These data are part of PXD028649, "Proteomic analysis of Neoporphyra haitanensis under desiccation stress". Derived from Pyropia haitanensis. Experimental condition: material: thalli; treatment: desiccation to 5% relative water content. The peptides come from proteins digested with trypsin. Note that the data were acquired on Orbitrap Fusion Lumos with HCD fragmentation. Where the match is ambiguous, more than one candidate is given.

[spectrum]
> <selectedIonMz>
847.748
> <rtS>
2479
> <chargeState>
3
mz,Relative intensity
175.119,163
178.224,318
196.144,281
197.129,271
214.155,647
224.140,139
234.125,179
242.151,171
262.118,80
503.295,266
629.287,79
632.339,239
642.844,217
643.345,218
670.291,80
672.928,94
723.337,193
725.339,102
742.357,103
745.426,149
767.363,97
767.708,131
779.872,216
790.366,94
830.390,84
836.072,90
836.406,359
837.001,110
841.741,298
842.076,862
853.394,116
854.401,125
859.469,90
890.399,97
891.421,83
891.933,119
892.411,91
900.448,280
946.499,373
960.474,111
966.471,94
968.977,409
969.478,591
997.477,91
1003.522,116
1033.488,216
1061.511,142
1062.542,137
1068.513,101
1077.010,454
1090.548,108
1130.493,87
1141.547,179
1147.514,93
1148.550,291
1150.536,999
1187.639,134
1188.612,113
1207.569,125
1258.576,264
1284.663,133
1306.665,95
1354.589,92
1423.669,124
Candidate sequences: not identified